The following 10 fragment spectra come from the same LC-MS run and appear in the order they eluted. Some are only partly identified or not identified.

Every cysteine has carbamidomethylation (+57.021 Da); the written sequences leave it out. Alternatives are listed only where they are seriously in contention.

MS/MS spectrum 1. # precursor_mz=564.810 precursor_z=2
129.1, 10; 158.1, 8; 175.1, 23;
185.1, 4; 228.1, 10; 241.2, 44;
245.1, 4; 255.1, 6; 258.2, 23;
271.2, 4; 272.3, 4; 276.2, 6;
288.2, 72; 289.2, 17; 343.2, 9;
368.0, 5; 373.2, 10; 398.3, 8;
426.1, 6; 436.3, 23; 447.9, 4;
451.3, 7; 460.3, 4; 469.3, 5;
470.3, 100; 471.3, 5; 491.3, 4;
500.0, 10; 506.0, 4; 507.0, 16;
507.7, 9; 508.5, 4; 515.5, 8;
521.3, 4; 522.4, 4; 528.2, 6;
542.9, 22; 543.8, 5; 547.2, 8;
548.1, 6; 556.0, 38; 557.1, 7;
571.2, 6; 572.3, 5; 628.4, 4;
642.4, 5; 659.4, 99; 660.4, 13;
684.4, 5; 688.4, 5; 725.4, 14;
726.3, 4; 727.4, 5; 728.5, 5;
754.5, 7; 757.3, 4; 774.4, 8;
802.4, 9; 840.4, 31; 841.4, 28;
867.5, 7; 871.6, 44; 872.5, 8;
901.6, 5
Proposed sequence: TRPN(deam)GLNLSR 0.95
Formula: C46H81N17O16; Share of listed intensity explained: 51%; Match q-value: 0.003; From protein: Gamma-glutamyl phosphate reductase (proA, A0A147JD98); Location: 107-116
Peak annotations:
b4	470.3
y6	659.4
y8	871.6
b2-NH3	241.2
parent-H2O^2+	556.0
b2	258.2
y8^2+	436.3
y1	175.1
y6 iso1	660.4
y8 iso1	872.5
y1-NH3	158.1
y7	774.4
b8	867.5
b7	754.5
y6-NH3	642.4
y7-NH3	757.3
y2-NH3	245.1

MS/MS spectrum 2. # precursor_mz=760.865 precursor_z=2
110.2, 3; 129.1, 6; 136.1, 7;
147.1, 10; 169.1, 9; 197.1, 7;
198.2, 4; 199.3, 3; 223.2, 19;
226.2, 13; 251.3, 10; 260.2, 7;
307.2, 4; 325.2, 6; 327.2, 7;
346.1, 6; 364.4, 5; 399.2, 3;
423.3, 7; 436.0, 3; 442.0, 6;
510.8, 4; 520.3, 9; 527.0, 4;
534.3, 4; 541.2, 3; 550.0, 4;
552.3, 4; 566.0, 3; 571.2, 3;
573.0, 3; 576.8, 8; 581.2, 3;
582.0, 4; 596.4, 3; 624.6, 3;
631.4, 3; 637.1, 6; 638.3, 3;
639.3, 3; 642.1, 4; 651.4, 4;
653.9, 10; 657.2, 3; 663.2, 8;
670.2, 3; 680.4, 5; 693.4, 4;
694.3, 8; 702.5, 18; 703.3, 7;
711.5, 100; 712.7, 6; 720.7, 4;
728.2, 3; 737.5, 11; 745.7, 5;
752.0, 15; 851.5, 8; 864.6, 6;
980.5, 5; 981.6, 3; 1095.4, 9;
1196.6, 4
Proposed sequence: VPQTDEQGNQ(deam)YLK 0.60 / VPQTDEQGN(deam)QYLK 0.30 / VPQTDEQ(deam)GNQYLK 0.10
Too few site-determining ions to place the modification firmly.
From protein: DNA-directed RNA polymerase subunit beta' (rpoC, A0A147I2Q2); Location: 553-565
Peak annotations, assuming the first:
y12^2+	711.5
y12-H2O^2+	702.5
parent-H2O^2+	752.0
y11-H2O^2+	653.9
y1	147.1
a2	169.1
y9	1095.4
y7	851.5
y11^2+	663.2
y2	260.2
b2	197.1
y3	423.3
immonium Y	136.1
y1-H2O	129.1
b3	325.2
y8	980.5
y4	552.3
y4-H2O	534.3
b3-H2O	307.2
y10	1196.6
y8 iso1	981.6
b5	541.2
b6	670.2

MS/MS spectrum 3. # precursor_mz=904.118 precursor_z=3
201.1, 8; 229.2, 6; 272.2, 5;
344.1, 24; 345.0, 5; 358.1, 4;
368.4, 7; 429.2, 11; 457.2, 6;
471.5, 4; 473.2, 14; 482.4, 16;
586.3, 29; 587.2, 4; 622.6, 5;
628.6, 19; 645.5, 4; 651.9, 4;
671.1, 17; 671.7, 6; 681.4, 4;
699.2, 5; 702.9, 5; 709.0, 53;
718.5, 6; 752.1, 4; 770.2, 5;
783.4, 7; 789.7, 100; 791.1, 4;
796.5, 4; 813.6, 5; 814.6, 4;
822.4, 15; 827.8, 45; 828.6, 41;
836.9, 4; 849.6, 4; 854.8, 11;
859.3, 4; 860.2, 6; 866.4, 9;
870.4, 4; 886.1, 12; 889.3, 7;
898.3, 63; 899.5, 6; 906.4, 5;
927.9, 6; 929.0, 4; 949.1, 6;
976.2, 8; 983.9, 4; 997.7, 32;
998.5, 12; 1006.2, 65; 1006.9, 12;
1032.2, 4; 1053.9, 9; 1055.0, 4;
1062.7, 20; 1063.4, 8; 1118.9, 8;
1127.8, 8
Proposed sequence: IDDIELPTNTGREYEGGNLGHRPR as its M+1 isotope 0.99
Formula: C114H181N37O40; Share of listed intensity explained: 55%; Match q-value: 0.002; From protein: Glutamine synthetase (glnA, A0A147HXR5); Location: 154-177
Peak annotations:
y21^3+	789.7
y18^2+	1006.2
y19^3+	709.0
y22^3+	827.8
b5	586.3
b3	344.1
y19^2+	1062.7
y11^2+	628.6
y18^3+	671.1
y9^2+	482.4
a4	429.2
y19-H2O^2+ or y19-NH3^2+	1053.9
y23^3+	866.4
a2	201.1
b2	229.2
b4	457.2
y2	272.2
b6	699.2
y8	906.4
b5 iso1	587.2
y7	849.6
b7	796.5
b6-H2O	681.4

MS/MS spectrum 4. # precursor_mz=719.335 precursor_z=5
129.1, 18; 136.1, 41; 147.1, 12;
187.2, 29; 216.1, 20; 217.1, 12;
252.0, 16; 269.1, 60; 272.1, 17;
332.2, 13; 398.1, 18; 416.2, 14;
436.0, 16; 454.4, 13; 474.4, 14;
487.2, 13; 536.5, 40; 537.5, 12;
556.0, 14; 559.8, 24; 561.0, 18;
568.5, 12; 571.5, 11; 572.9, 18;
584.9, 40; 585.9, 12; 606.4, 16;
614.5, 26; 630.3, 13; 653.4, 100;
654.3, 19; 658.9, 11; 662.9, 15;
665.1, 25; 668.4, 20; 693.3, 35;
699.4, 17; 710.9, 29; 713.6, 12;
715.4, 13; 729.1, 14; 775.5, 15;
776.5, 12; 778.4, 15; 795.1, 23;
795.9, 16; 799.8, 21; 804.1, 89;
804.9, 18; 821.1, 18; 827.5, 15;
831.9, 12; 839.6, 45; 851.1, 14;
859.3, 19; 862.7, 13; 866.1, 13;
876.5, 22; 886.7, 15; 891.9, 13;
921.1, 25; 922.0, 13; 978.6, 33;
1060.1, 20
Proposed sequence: MHEGLDDHPKVTLYDYAGEDHGFATEFGQRR as its M+1 isotope 0.99
Formula: C157H227N45O51S; Share of listed intensity explained: 42%; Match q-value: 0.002
Peak annotations:
y11^2+	653.4
y14^2+	804.1
b2	269.1
y15^2+	839.6
immonium Y	136.1
b15^3+ or y10^2+	584.9
y17^2+	978.6
y12^2+	710.9
y16^3+	614.5
y16^2+	921.1
y18^2+	1060.1
b3	398.1
y13^2+ or y6-NH3	775.5
y23^3+	886.7
y5^2+	332.2
b11^2+	630.3

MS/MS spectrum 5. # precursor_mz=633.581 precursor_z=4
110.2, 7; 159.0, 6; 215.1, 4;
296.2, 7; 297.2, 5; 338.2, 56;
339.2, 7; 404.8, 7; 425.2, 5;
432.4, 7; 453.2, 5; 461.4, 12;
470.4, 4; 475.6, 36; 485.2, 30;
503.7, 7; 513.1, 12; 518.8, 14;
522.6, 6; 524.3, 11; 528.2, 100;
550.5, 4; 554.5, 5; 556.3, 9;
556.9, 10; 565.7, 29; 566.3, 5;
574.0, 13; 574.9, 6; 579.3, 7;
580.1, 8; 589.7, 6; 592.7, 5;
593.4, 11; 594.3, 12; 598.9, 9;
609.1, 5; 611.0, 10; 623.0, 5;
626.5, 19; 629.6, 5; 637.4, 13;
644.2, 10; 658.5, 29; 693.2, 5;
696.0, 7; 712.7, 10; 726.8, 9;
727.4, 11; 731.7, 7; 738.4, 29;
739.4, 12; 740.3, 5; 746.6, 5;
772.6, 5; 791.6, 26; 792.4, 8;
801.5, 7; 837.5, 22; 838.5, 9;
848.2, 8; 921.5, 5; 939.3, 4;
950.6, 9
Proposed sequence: TGHQ(deam)LNRLPEPAHEIVTLADYR 0.65 / TGHQLN(deam)RLPEPAHEIVTLADYR 0.30
Too few site-determining ions to place the modification firmly.
From protein: Alkaline phosphatase D family protein (N4G62_11115, A0ABU5LRN7); Location: 187-208
Peak annotations, assuming the first:
b14^3+	528.2
y2	338.2
y8^2+	475.6
b13^3+	485.2
y6	738.4
b12^2+	658.5
b14^2+	791.6
y7	837.5
y5	637.4
y6 iso1	739.4
b8^2+	461.4
y4	524.3
y11^2+	644.2
y8	950.6
y7 iso1	838.5
b16^3+	598.9
b15^2+	848.2
immonium H	110.2
b3	296.2
b7^2+	404.8
b2	159.0
b4	425.2
b11^2+	623.0
y3	453.2
b8	921.5

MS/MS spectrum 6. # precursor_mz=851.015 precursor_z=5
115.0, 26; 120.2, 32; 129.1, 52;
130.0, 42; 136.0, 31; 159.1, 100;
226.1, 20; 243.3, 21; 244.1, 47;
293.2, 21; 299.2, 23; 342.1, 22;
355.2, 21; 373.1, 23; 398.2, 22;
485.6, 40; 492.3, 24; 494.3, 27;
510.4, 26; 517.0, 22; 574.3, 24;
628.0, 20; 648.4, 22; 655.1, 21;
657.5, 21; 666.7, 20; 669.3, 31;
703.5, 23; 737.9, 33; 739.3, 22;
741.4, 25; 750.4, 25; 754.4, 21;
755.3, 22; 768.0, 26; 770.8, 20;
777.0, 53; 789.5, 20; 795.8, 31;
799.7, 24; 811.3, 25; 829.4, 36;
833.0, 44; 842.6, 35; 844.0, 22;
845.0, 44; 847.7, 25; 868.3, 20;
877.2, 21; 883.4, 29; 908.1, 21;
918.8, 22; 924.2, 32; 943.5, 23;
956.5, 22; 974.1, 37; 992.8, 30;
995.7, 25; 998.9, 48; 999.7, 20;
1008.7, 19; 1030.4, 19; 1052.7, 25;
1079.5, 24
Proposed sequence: HTVATFDGWGGQGGGVEIDYRPVHDYTLTDDIEYIKPK as its M+1 isotope 0.75 / HTVATFDGWGGQ(deam)GGGVEIDYRPVHDYTLTDDIEYIKPK 0.10
Either deamidation, or the instrument picked a heavier isotope.
Peak annotations, assuming the first:
immonium W	159.1
y1-H2O	129.1
y26^3+	998.9
y2	244.1
y4	485.6
b8	829.4
immonium F	120.2
immonium Y	136.0
b5	510.4
b22^3+	768.0
b8-H2O	811.3
y29^3+	1079.5
b5-H2O	492.3
y5	648.4
y3-NH3	355.2
y4^2+	243.3
b6	657.5
b7-H2O	754.4

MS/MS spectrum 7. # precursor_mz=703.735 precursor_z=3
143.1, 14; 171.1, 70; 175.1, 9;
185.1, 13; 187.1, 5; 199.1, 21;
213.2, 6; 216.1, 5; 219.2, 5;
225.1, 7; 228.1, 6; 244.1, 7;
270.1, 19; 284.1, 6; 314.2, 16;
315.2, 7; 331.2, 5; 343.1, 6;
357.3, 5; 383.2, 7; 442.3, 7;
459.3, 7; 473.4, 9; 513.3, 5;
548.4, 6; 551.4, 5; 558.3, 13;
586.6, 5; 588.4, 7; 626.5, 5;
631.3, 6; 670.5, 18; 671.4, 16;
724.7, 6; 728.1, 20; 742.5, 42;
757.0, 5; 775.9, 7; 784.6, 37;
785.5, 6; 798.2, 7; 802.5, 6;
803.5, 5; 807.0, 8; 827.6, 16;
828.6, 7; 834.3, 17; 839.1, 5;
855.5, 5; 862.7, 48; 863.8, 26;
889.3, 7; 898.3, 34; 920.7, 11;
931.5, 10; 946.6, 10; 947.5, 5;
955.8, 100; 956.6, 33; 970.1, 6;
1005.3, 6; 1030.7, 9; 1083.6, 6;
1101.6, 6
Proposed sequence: GIVLNEPSVVAVETIN(deam)GIKR 0.98
Formula: C93H161N25O30; Share of listed intensity explained: 29%; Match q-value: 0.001; From protein: Cell shape-determining protein MreB (mreB, A0A147IR73); Location: 31-50
Peak annotations:
b2	171.1
y14^2+	742.5
b3	270.1
a2	143.1
y17^2+	920.7
y8	931.5
y9	1030.7
y1	175.1
y4	473.4
y15^2+	807.0
y5	588.4
b4	383.2
y10	1101.6
y10-H2O	1083.6
y7	802.5
y18^2+	970.1
y10^2+	551.4
b6	626.5

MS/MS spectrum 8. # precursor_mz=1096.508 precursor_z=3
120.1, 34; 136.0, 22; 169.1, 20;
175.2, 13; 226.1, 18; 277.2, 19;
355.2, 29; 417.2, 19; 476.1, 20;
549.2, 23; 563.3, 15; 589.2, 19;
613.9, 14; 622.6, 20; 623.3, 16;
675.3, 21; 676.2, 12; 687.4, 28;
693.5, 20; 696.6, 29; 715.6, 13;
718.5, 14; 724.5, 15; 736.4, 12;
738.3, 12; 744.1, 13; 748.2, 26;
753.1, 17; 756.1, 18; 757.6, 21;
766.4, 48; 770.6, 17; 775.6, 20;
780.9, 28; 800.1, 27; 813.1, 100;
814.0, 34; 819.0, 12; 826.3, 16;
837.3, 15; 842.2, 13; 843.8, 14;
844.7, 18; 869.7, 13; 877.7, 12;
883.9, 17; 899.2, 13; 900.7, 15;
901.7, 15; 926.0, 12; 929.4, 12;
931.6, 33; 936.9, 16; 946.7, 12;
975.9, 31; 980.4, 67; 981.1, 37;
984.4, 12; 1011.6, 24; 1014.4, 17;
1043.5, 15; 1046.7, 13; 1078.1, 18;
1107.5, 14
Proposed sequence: TEDHPLSYATFEGTIPAGEYGGGTVM(ox)LWDR as its M+1 isotope 0.85
Formula: C146H212N36O49S; Share of listed intensity explained: 30%; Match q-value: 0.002; From protein: DNA ligase (ATP) (NS258_05555, A0A147IJN0); Location: 73-102
Peak annotations:
y15^2+	813.1
y27^3+	981.1
immonium F	120.1
b12^2+	696.6
immonium Y	136.0
b6-H2O	675.3
b14^2+	775.6
y3	476.1
b6	693.5
y4	589.2
b9	1014.4
y10	1107.5
y16^2+	869.7
y1	175.2
y5	736.4
b6-H2O iso1	676.2

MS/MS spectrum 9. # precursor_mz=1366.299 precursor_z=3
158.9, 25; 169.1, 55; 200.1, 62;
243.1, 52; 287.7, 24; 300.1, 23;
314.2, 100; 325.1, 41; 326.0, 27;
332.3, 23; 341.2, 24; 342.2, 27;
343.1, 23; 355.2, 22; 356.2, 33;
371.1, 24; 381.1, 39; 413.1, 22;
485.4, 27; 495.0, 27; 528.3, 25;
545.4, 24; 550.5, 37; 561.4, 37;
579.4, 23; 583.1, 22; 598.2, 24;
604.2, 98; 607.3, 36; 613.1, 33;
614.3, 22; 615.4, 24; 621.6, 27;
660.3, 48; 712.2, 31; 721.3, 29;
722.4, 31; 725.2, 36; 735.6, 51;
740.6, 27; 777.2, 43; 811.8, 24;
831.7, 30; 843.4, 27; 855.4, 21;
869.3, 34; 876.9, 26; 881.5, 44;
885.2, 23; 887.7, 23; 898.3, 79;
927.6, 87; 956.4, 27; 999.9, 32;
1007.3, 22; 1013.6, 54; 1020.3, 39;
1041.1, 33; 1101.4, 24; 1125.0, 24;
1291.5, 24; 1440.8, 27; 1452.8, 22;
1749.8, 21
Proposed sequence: (carb)-AQAGLDKPVVTTIEPMAEWYPAEDYHQDYWETSGR 0.40
Peak annotations:
b3	314.2
y15^2+	927.6
y7	898.3
y8	1013.6
b2	243.1
y6	735.6
b19^2+	1041.1
b12^2+	613.1
y11^2+	721.3
y13^2+	843.4
immonium W	158.9
b4	371.1
b6^2+	300.1
b8^2+	413.1
y29^2+	1749.8

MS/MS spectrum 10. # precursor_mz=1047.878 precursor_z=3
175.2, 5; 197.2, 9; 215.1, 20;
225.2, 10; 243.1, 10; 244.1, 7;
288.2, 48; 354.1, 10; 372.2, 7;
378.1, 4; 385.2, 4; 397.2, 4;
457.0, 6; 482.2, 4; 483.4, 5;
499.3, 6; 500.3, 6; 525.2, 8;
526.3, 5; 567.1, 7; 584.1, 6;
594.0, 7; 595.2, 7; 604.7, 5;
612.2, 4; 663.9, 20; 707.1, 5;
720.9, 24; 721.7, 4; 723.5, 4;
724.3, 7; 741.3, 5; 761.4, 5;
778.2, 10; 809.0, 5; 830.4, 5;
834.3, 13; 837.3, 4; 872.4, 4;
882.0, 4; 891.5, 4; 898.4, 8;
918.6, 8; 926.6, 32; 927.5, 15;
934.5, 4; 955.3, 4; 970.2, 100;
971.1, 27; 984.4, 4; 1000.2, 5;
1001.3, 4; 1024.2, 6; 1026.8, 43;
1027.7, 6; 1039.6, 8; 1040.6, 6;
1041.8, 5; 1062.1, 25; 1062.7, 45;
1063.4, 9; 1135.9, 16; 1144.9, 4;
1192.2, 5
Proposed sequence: ELENGSELFAISGQIINPSSSAQR(me)VPDLR 0.70
Peak annotations:
y18^2+	970.2
y2	288.2
y19^2+	1026.8
y17^2+	926.6
y20^2+	1062.1
y13^2+	720.9
y12^2+	663.9
a2	215.1
y21^2+	1135.9
y15^2+	834.3
b3-H2O	354.1
b2	243.1
b2-H2O	225.2
b5-H2O	525.2
b3	372.2
b7-H2O	741.3
y1	175.2
y22^2+	1192.2
b8	872.4
y4-H2O	482.2

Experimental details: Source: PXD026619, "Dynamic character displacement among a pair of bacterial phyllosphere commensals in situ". The study covers Rhizobium sp. Leaf68 and Sphingomonas sp. Leaf257. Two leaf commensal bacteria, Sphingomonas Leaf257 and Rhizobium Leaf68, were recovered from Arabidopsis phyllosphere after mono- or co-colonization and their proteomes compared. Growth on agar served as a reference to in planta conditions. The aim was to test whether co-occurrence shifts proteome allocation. Protease used: trypsin. Instrument = Orbitrap Fusion; fragmentation = HCD. Fragments were measured at unit resolution, so match them within 0.5 m/z.